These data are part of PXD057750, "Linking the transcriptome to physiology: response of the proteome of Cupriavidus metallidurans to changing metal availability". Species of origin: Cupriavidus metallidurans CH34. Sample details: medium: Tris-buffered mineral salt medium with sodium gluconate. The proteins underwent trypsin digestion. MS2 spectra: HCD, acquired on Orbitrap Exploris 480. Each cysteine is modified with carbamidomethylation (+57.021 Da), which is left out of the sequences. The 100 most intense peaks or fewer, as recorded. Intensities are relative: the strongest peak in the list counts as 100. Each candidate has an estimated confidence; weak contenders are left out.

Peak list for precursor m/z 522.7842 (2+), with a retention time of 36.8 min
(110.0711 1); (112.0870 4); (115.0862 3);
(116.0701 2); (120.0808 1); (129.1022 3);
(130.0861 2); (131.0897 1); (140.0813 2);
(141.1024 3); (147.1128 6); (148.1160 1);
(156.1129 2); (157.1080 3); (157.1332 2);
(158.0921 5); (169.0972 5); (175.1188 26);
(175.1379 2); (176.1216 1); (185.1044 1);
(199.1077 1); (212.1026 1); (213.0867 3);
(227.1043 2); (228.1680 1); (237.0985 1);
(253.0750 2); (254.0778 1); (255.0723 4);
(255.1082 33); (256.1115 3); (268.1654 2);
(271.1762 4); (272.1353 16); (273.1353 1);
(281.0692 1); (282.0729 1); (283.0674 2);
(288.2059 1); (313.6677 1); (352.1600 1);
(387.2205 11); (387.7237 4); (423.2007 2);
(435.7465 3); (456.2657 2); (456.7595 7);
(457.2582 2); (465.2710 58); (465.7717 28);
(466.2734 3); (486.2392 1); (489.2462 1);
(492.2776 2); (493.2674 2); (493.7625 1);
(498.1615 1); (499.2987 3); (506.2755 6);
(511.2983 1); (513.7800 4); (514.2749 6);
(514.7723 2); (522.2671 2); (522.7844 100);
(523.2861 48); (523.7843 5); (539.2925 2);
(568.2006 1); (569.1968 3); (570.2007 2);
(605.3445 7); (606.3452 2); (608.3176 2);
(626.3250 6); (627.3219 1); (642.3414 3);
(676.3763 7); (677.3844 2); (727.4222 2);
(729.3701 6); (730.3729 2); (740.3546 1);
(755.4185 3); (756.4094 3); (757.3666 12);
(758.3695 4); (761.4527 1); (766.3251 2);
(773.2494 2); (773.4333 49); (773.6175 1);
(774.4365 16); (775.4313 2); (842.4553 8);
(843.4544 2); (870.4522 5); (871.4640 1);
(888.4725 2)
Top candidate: DRPAVSMIR (confidence 99%)
Elemental formula: C43H77N15O13S; Calculated monoisotopic mass: 1043.5546 Da; Precursor mass error: -0.7 ppm; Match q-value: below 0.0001; Protein: Cysteine synthase (cysM, Q1LQF9); Taxon: Cupriavidus metallidurans; Residues the ladder does not order: none
What each peak is: 112.0870 (immonium R-NH3); 141.1024 (int PA-CO); 157.1080 (y1-H2O); 158.0921 (y1-NH3); 169.0972 (int PA); 175.1188 (y1); 176.1216 (y1 isotope); 212.1026 (b4-NH3++); 255.1082 (b2-NH3); 256.1115 (b2-NH3 isotope); 268.1654 (int PAV); 271.1762 (y2-NH3); 272.1353 (b2); 288.2059 (y2); 313.6677 (b6++); 352.1600 (b3-NH3); 387.2205 (y7++); 387.7237 (y7++ isotope); 423.2007 (b4-NH3); 456.2657 (y8-H2O++); 456.7595 (y8-NH3++); 457.2582 (y8-NH3++ isotope); 465.2710 (y8++); 465.7717 (y8++ isotope); 466.2734 (y8++ 2nd isotope); 486.2392 (int PAVSM); 489.2462 (y4-NH3); 506.2755 (y4); 511.2983 (a5); 513.7800 (precursor-H2O++); 514.2749 (precursor-NH3++); 514.7723 (precursor-NH3++ isotope); 522.7844 (precursor++); 523.2861 (precursor++ isotope); 523.7843 (precursor++ 2nd isotope); 539.2925 (b5); 605.3445 (y5); 606.3452 (y5 isotope); 608.3176 (b6-H2O); 626.3250 (b6); 676.3763 (y6); 677.3844 (y6 isotope); 729.3701 (a7); 730.3729 (a7 isotope); 755.4185 (y7-H2O); 756.4094 (y7-NH3); 757.3666 (b7); 758.3695 (b7 isotope); 773.4333 (y7); 774.4365 (y7 isotope); 842.4553 (a8); 843.4544 (a8 isotope); 870.4522 (b8)